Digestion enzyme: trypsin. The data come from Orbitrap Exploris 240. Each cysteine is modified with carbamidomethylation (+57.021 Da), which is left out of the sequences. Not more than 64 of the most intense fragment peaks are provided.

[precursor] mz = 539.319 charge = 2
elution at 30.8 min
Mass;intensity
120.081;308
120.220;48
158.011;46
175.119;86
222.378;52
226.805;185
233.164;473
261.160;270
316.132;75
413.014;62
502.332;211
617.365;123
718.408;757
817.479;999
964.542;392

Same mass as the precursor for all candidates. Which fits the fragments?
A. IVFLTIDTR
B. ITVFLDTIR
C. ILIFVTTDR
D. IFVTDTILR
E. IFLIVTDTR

Choose D, IFVTDTILR. Per candidate, the matched b and y ions number 3 for A, 3 for B, 2 for C, 7 for D and 4 for E.

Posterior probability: 0.99
Fragment assignments: y1 (175.119); y4 (502.332); y5 (617.365); y6 (718.408); y7 (817.479); y8 (964.542); b2 (261.160); a2 (233.164); imm. F (120.081)